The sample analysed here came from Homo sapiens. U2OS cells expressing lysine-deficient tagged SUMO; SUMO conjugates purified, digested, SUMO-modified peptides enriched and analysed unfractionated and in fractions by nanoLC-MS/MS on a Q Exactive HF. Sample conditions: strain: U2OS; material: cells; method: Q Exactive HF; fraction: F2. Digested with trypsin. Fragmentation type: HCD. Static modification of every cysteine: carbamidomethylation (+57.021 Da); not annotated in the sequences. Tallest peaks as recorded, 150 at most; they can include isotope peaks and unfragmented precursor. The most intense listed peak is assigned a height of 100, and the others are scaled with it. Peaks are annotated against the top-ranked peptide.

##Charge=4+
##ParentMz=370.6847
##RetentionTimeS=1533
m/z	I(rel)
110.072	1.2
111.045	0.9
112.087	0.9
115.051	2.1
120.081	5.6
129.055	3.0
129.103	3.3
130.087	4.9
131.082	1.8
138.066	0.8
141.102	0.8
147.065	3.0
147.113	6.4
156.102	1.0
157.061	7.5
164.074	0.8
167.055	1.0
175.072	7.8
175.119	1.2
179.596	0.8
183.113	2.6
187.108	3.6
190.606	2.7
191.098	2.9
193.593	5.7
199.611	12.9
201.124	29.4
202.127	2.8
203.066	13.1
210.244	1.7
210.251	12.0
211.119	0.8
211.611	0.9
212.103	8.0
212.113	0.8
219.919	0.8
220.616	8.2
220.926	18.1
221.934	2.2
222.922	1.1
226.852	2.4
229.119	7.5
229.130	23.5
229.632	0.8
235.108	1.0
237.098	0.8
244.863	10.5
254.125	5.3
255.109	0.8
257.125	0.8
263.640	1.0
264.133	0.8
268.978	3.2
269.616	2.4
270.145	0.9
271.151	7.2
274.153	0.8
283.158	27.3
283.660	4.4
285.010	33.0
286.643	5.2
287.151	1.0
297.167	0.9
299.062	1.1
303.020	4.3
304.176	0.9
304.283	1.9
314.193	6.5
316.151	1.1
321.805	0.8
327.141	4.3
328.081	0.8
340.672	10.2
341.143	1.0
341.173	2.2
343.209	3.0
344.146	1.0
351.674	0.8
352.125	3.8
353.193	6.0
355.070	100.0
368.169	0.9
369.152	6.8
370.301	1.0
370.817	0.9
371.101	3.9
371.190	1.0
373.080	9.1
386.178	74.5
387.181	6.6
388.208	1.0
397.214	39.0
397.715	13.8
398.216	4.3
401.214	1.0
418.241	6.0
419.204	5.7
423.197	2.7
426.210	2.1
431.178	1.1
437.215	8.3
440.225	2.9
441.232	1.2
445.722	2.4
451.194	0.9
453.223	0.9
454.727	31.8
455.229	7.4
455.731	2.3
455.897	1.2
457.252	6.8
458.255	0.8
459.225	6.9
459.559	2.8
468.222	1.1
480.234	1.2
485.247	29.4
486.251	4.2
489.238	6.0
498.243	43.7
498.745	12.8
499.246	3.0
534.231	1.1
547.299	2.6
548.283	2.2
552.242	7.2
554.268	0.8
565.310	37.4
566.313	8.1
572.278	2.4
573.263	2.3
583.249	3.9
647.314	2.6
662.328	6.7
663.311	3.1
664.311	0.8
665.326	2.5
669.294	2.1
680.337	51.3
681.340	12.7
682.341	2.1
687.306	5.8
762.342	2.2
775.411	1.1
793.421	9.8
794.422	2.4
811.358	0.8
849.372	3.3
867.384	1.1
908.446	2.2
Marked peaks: y1 +K = 147.113, y3 +RD = 418.241, y4 +F = 565.310, y4^2 = 283.158, y5 +D = 680.337, y5^2 = 340.672, y6 +L = 793.421, y6^2 = 397.214, y7 +D = 908.446, y7^2 = 454.727, y8^2 +S = 498.243, y11^3 +RDV = 455.897, b2 +NR = 271.151, b3 +D = 386.178, b3^2 = 193.593, b4 +V = 485.247, b5 +S = 572.278, b5^2 = 286.643, b6 +D = 687.306, y1-H2O = 129.103, y1-NH3 = 130.087, y3-NH3 = 401.214, y4-H2O = 547.299, y4-NH3 = 548.283, y4-H2O^2 = 274.153, y5-H2O = 662.328, y5-NH3 = 663.311, y6-H2O = 775.411, y6-H2O^2 = 388.208, y7-H2O^2 = 445.722, y8-H2O^2 = 489.238, b2-NH3 = 254.125, b3-H2O = 368.169, b4-NH3 = 468.222, b5-H2O = 554.268, b6-H2O = 669.294, a4 = 457.252, int. SD-CO = 175.072, int. VS = 187.108, int. DL-CO = 201.124, int. SD = 203.066, int. DL = 229.119, int. FR = 304.176, int. SDL = 316.151, int. DLD = 344.146, int. DFR = 419.204, int. SDLD = 431.178, int. DFRD = 534.231, R-NH3 immonium = 112.087, F immonium = 120.081, int. DL-CO 13C = 202.127, y4^2 13C = 283.660, y5^2 13C = 341.173, b3 13C = 387.181, y6^2 13C = 397.715, y6^2 13C2 = 398.216, y7^2 13C = 455.229, y7^2 13C2 = 455.731, a4 13C = 458.255, b4 13C = 486.251, y8^2 13C = 498.745, y8^2 13C2 = 499.246, y4 13C = 566.313, y5-NH3 13C = 664.311, y5 13C = 681.340, y5 13C2 = 682.341, y6 13C = 794.422
Possible identities: {"NRDVSDLDFRDK": 0.99}
Elemental formula: C61H98N20O23
Explained intensity: 61%
Backbone bonds with an ion: 10 of 11
Stretches of unproven order: R10-D11